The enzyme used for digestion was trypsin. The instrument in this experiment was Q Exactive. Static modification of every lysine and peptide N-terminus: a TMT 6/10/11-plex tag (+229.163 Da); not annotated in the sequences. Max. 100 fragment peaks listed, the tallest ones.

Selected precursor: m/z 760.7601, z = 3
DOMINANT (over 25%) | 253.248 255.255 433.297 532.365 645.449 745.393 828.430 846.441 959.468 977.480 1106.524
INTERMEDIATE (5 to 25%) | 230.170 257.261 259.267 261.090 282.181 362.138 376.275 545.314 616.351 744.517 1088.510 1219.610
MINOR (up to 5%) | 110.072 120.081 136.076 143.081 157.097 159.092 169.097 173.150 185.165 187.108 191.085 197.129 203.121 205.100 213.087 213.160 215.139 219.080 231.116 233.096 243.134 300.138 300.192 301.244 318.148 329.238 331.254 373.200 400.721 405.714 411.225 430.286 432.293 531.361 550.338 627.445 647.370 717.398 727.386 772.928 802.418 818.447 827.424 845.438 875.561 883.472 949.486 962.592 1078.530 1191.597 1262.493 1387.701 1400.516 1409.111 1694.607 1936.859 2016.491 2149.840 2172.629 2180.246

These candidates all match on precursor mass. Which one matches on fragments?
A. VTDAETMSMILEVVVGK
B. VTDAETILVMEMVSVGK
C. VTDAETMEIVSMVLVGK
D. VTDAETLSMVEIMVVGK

Which one? C, VTDAETMEIVSMVLVGK.

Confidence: almost certain, 99%
Ions assigned:
- 157.10: int(VG)
- 169.10: int(VS-H2O)
- 185.17: int(IV-CO)
- 187.11: int(VS)
- 191.09: int(SM-CO)
- 203.12: int(MV-CO)
- 205.10: int(TM-CO)
- 213.16: int(IV)
- 215.14: int(EI-CO)
- 219.08: int(SM)
- 230.17: cleaved tag
- 231.12: int(MV)
- 233.10: int(TM)
- 243.13: int(EI)
- 261.09: int(ME)
- 282.18: int(IVS-H2O)
- 300.14: int(VSM-H2O)
- 300.19: int(IVS)
- 301.24: a1
- 318.15: int(VSM)
- 329.24: b1
- 362.14: int(ETM)
- 376.28: y1
- 430.29: b2
- 433.30: y2
- 532.37: y3
- 545.31: b3
- 616.35: b4
- 645.45: y4
- 717.40: a5
- 727.39: b5-H2O
- 744.52: y5
- 745.39: b5
- 818.45: a6
- 828.43: b6-H2O
- 846.44: b6
- 875.56: y6
- 949.49: a7
- 959.47: b7-H2O
- 962.59: y7
- 977.48: b7
- 1078.53: a8
- 1088.51: b8-H2O
- 1106.52: b8
- 1219.61: b9
- 1387.70: b11-H2O